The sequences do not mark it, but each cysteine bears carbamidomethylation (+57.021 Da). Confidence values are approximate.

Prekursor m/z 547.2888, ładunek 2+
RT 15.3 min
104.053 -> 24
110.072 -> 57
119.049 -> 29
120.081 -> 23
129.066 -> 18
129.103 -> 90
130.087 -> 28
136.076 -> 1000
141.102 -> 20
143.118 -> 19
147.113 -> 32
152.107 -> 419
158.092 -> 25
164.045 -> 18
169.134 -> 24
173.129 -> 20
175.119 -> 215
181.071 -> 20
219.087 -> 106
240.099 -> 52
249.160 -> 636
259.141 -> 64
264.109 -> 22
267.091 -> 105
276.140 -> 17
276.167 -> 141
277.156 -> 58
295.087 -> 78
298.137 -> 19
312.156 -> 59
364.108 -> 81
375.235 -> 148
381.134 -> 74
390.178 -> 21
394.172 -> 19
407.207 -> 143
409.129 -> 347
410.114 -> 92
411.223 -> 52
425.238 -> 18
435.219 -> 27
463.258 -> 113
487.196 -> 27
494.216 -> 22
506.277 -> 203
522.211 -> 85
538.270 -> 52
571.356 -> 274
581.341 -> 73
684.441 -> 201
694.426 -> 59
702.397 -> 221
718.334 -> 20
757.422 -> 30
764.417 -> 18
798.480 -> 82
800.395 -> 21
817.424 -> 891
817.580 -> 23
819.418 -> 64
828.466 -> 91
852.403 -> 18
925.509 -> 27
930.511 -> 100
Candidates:
1. YIDK(+68.03)VMTR [0.99]
Modifications: crotonylation on K4
Calculated monoisotopic mass: 1092.5638 Da
Mass error: -0.7 ppm
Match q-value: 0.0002
Species: Escherichia coli
Observed mass: 1092.563 Da
What each peak is:
175.119: y1
276.167: y2
407.207: y3
506.277: y4
702.397: y5
817.424: y6
930.511: y7
277.156: b2
158.092: y1-NH3
390.178: y3-NH3
259.141: b2-H2O
800.395: b6-H2O
249.160: a2
312.156: DK(+68.03) internal
411.223: DK(+68.03)V internal
425.238: IDK(+68.03) internal
104.053: imm M
136.076: imm Y

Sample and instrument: Organism of origin: Escherichia coli. The sample: material: whole-cell protein; genotype: wild type; extract: crotonyl-lysine peptide enrichment. Digestion of the proteins employed trypsin. MS/MS on Q Exactive, fragmentation by HCD.